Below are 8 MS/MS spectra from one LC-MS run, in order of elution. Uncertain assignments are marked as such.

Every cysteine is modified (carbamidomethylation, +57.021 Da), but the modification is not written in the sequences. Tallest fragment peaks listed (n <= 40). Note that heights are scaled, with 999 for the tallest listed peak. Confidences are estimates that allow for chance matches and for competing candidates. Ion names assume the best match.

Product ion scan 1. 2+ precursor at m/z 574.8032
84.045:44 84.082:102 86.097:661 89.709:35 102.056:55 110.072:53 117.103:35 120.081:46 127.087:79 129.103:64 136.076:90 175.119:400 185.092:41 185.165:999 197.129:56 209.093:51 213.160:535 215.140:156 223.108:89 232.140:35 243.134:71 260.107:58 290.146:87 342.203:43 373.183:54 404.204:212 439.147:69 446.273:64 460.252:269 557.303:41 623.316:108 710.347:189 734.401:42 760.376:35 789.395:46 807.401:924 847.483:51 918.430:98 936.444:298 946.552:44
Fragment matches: 175.119 = y1 | 290.146 = y2 | 460.252 = y4 | 623.316 = y5 | 710.347 = y6 | 807.401 = y7 | 404.204 = y7^2+ | 936.444 = y8 | 213.160 = b2 | 342.203 = b3 | 789.395 = y7-H2O | 918.430 = y8-H2O | 185.165 = a2 | 185.092 = PS internal | 215.140 = IE-CO internal | 243.134 = IE internal | 84.045 = E-H2O immonium | 86.097 = L/I immonium | 102.056 = E immonium | 136.076 = Y immonium
Matches: {"VIEPSYGIDR": 0.99}
Molecular formula: C51H81N13O17; Bonds covered: 7 of 9; Protein's organism: Methanococcus maripaludis; Precursor neutral mass: 1147.592 Da; Order not shown by the fragments: V1-I2, G7-I8

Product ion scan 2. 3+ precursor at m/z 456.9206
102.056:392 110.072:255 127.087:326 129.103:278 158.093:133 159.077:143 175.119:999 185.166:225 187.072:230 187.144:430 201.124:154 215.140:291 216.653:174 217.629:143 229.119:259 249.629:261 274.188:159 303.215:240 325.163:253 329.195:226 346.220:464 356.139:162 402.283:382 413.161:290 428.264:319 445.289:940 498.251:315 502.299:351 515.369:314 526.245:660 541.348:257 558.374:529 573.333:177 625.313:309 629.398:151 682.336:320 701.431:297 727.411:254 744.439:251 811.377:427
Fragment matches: 175.119 = y1 | 346.220 = y2 | 445.289 = y3 | 558.374 = y4 | 744.439 = y6 | 356.139 = b3 | 413.161 = b4 | 526.245 = b5 | 625.313 = b6 | 682.336 = b7 | 811.377 = b8 | 158.093 = y1-NH3 | 329.195 = y2-NH3 | 428.264 = y3-NH3 | 541.348 = y4-NH3 | 727.411 = y6-NH3 | 498.251 = a5 | 159.077 = GE-CO internal | 187.072 = GE internal | 102.056 = E immonium | 110.072 = H immonium
Matches: {"M[Oxidation]AHGIVGELVK[Carbamyl]R": 0.90}
Molecular formula: C58H101N19O17S; Bonds covered: 9 of 11; Protein's organism: Methanococcus maripaludis; Precursor neutral mass: 1367.740 Da; Order not shown by the fragments: M1-H3

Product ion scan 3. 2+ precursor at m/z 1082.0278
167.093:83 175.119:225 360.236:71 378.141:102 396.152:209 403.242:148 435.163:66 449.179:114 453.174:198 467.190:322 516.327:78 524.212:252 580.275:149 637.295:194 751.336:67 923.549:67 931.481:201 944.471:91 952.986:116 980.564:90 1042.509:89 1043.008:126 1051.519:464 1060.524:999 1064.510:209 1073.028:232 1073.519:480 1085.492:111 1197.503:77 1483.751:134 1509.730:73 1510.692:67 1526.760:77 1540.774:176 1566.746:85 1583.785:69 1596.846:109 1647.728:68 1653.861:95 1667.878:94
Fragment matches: none
Matches: no reliable match
Precursor neutral mass: 2162.041 Da

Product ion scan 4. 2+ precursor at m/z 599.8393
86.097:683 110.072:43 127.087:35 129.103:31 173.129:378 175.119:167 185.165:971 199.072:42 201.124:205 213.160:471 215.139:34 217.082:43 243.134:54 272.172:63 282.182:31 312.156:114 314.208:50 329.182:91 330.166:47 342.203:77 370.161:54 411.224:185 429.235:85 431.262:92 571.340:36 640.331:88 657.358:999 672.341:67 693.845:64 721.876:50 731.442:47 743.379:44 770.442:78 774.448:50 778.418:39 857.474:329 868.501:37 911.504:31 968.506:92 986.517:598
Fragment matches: 175.119 = y1 | 431.262 = y3 | 657.358 = y5 | 329.182 = y5^2+ | 770.442 = y6 | 857.474 = y7 | 986.517 = y8 | 213.160 = b2 | 342.203 = b3 | 429.235 = b4 | 640.331 = y5-NH3 | 968.506 = y8-H2O | 411.224 = b4-H2O | 185.165 = a2 | 314.208 = a3 | 173.129 = SI-CO internal | 199.072 = ES-H2O internal | 201.124 = SI internal | 215.139 = LE-CO internal | 217.082 = ES internal | 243.134 = LE internal | 312.156 = LES-H2O internal | 330.166 = LES internal | 370.161 = PEE[Methyl] internal | 86.097 = L/I immonium
Matches: {"VLESIPEE[Methyl]LR": 0.45, "VIESIPEE[Methyl]LR": 0.45}
Precursor neutral mass: 1197.664 Da

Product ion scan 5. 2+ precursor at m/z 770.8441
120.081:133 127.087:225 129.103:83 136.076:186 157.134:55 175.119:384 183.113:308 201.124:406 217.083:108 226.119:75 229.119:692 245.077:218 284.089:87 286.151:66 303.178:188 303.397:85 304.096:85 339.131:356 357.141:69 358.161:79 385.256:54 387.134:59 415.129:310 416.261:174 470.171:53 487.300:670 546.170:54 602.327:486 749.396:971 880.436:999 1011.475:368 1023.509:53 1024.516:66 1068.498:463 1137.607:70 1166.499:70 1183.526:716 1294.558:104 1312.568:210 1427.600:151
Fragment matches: 175.119 = y1 | 303.178 = y2 | 416.261 = y3 | 487.300 = y4 | 602.327 = y5 | 749.396 = y6 | 880.436 = y7 | 1011.475 = y8 | 1068.498 = y9 | 1183.526 = y10 | 1312.568 = y11 | 1427.600 = y12 | 229.119 = b2 | 358.161 = b3 | 286.151 = y2-NH3 | 1166.499 = y10-NH3 | 1294.558 = y11-H2O | 201.124 = a2 | 217.083 = DE-CO internal | 245.077 = DE internal | 304.096 = N[Deamidated]GM internal | 120.081 = F immonium
Matches: {"LDEN[Deamidated]GMMFDALQR": 0.99}
Molecular formula: C64H101N17O23S2; Bonds covered: 12 of 12; Precursor neutral mass: 1539.674 Da; Order not shown by the fragments: none

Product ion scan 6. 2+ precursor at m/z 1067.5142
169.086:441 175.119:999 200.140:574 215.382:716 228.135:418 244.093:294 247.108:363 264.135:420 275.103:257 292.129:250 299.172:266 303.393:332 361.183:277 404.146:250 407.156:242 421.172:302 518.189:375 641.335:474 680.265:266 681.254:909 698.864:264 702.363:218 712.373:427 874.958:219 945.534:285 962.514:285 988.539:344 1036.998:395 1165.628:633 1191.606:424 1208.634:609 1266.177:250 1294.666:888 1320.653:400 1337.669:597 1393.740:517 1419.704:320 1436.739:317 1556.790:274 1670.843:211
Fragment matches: 175.119 = y1 | 361.183 = y3 | 988.539 = y8 | 1208.634 = y10 | 1337.669 = y11 | 1436.739 = y12 | 292.129 = b2 | 421.172 = b3 | 1191.606 = y10-NH3 | 1320.653 = y11-NH3 | 1419.704 = y12-NH3 | 275.103 = b2-NH3 | 404.146 = b3-NH3 | 518.189 = b4-NH3 | 680.265 = b5-H2O | 681.254 = b5-NH3 | 264.135 = a2 | 244.093 = EN internal | 407.156 = YEN internal
Matches: {"QYENYVEGYTIEK[Carbamyl]LADR": 0.75}
Precursor neutral mass: 2133.014 Da

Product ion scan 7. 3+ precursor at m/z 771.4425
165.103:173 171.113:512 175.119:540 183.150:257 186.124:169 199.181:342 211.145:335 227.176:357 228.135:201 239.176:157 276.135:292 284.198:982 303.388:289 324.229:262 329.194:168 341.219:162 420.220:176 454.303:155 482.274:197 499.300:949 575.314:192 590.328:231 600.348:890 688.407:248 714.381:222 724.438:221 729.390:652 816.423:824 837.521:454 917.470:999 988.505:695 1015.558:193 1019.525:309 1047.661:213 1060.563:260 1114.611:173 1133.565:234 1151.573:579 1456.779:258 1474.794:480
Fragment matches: 175.119 = y1 | 499.300 = y4 | 600.348 = y5 | 729.390 = y6 | 816.423 = y7 | 917.470 = y8 | 988.505 = y9 | 1151.573 = y10 | 1474.794 = y13 | 171.113 = b2 | 284.198 = b3 | 454.303 = b5 | 724.438 = b8 | 837.521 = b9 | 1047.661 = b11 | 482.274 = y4-NH3 | 1133.565 = y10-H2O | 1456.779 = y13-H2O | 183.150 = IP-CO internal | 199.181 = LL-CO internal | 211.145 = IP internal | 227.176 = LL internal | 228.135 = LN internal | 324.229 = IPL internal
Matches: {"AVLLGVNGIPLIYATSETPLNR picked at isotope +1": 0.99}
Molecular formula: C105H175N27O31; Bonds covered: 14 of 21; Precursor neutral mass: 2311.306 Da (M+1 peak); Order not shown by the fragments: A1-V2, L4-G5, V6-G8, P10-L11, P19-N21

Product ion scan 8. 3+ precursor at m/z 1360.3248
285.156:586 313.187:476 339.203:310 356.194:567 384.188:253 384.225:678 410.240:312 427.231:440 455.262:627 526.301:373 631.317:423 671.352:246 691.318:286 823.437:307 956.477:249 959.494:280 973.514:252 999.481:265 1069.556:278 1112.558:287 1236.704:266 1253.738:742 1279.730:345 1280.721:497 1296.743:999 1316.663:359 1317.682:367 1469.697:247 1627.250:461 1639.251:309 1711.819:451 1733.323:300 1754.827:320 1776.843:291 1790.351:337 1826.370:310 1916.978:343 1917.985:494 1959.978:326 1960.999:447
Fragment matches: 691.318 = y5 | 956.477 = y7 | 1069.556 = y8 | 1916.978 = y15 | 1733.323 = y31^2+ | 1776.843 = y32^2+ | 313.187 = b4 | 384.225 = b5 | 455.262 = b6 | 526.301 = b7 | 285.156 = AAAA internal | 1917.985 = y15 iso1
Matches: {"AAVAAAASGISVCM[Oxidation]ATGNSNAGVNGWYLSQLLHKEYHSR picked at isotope +1": 0.35, "AAVAAAASGISVCM[Oxidation]ATGNSNAGVN[Deamidated]GWYLSQLLHKEYHSR": 0.15}
Precursor neutral mass: 4077.953 Da (M+1 peak)

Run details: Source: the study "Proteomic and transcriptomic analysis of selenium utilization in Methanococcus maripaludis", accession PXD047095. Sample from Methanococcus maripaludis. The study asks which genes and proteins of the methanogenic archaeon Methanococcus maripaludis respond to selenium supply. Five replicate cultures grown with selenite (culture 0) were serially passaged eight times in selenium-free medium (cultures 1 to 8), and the proteome and transcriptome of selenium-adequate and selenium-depleted cells were compared. Selenium sources and putative transporter mutants were further tested with a reporter strain. Cell pellets lysed in urea/thiourea, reduced with DTT, alkylated with iodoacetamide, trypsin digested, ZipTip C18 desalted; nanoLC on Acclaim PepMap C18 with label-free DDA on a Q Exactive HF via NanoMate. Experimental condition: strain: JJ (DSM 2067); genome: CP026606; material: cells; medium: McSe medium. Protease: trypsin. Note that fragmentation was by HCD.